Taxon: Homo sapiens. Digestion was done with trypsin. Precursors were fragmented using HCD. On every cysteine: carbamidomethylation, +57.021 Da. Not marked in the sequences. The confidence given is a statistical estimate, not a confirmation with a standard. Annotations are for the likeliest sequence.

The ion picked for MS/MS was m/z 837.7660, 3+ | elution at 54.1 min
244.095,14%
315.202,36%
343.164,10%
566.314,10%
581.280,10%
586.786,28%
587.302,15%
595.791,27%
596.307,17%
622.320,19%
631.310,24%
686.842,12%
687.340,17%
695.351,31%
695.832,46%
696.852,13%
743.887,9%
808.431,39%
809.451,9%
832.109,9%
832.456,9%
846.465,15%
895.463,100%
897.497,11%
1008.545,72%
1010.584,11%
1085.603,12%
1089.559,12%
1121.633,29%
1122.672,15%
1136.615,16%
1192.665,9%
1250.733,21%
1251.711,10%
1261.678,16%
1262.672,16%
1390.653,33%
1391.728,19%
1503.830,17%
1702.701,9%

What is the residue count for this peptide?
A total of 22 residues.

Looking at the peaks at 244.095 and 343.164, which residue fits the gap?
The spacing comes out at 99.069. That corresponds to valine (V), residue mass 99.068.

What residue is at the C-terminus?
Lysine, i.e. K.

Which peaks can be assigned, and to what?
- 315.202: y3
- 566.314: y5
- 695.351: y6
- 808.431: y7
- 895.463: y8
- 1008.545: y9
- 1121.633: y10
- 244.095: b2
- 343.164: b3
- 595.791: b10++
- 631.310: b11++
- 1390.653: b12
- 695.832: b12++
- 586.786: b10-H2O++

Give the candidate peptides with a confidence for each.
QDVFRSLQDTAELLSLENHPAK 0.99

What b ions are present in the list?
b2, b3, b10, b11 and b12.